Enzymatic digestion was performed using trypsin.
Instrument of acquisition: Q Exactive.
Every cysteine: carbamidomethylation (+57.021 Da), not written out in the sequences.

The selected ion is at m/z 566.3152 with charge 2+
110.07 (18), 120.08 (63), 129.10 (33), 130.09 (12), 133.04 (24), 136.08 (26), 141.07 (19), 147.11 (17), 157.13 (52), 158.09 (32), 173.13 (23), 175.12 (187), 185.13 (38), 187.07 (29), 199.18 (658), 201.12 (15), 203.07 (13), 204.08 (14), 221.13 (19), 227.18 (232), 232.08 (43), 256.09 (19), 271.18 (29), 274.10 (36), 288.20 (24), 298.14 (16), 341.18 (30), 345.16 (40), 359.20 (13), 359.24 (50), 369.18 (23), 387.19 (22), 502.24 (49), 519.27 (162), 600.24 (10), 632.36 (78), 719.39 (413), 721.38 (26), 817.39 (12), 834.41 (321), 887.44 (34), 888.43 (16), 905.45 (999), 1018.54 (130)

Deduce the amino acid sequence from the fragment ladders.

Converting the precursor at m/z 566.3152 (2+) to neutral mass gives 1130.616 Da.

The y series is read from the C-terminus and starts from water plus a proton (19.018):
y1 175.12: +156.10 = R
y2 288.20: +113.08 = L/I
y3 359.24: +71.04 = A
y4 519.27: +160.03 = C(+57.02)
y5 632.36: +113.09 = L/I
y6 719.39: +87.03 = S
y7 834.41: +115.02 = D
y8 905.45: +71.04 = A
y9 1018.54: +113.09 = L/I
Last y ion to MH+: 113.08 = L/I

Matched peptide: LLADSICAIR. Calculated mass: 1130.612 Da. These steps cannot tell L from I.

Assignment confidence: 99%
Identified fragments: 133.04 is C(cam) immonium, 157.13 is LA-CO internal, 158.09 is y1-NH3, 173.13 is SI-CO internal, 175.12 is y1, 185.13 is LA internal, 187.07 is AD internal, 199.18 is a2, 201.12 is SI internal, 203.07 is DS internal, 204.08 is CA-CO internal, 227.18 is b2, 232.08 is CA internal, 256.09 is ADS-H2O internal, 271.18 is y2-NH3, 274.10 is ADS internal, 288.20 is y2, 345.16 is ICA internal, 359.24 is y3, 387.19 is LADS internal, 502.24 is y4-NH3, 519.27 is y4, 632.36 is y5, 719.39 is y6, 817.39 is y7-NH3, 834.41 is y7, 887.44 is y8-H2O, 888.43 is y8-NH3, 905.45 is y8, 1018.54 is y9